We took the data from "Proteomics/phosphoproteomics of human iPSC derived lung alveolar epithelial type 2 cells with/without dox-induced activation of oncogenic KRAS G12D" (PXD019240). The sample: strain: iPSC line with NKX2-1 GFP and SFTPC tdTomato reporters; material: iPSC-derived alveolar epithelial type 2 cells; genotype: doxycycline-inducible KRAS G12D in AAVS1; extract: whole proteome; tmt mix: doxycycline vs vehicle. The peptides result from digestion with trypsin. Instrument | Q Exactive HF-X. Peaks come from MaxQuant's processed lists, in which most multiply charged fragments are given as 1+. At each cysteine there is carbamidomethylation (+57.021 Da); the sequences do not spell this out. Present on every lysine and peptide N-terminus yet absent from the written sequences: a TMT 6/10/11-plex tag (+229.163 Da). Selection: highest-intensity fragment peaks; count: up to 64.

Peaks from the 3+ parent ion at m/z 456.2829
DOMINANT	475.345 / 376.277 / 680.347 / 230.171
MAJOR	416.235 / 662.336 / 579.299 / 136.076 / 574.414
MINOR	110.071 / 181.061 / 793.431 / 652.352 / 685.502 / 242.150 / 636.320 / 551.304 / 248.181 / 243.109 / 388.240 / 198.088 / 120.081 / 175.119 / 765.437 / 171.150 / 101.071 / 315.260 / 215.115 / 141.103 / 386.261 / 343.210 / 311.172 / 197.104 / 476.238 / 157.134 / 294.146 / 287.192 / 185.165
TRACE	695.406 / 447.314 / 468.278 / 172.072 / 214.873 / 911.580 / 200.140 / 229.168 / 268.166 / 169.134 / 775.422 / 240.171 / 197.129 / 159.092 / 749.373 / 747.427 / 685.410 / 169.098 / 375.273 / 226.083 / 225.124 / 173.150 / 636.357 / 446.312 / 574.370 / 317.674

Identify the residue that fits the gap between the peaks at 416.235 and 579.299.
Taking the difference yields 163.064, in agreement with tyrosine (Y), residue mass 163.063.

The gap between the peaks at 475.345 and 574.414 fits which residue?
gap=99.069; residue=valine (V); residue mass=99.068

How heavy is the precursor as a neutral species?
1365.827 Da, found by subtracting 1.00728 from the m/z and multiplying the difference by 3.

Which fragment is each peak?
136.076 (Y immonium) | 230.171 (tag ion) | 287.192 (b1) | 376.277 (y1) | 386.261 (y5-NH3^2+) | 388.240 (a2) | 416.235 (b2) | 475.345 (y2) | 551.304 (a3) | 574.414 (y3) | 579.299 (b3) | 652.352 (a4) | 662.336 (b4-H2O) | 680.347 (b4) | 765.437 (a5) | 775.422 (b5-H2O) | 793.431 (b5)

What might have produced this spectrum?
GEYTLVVK [99%]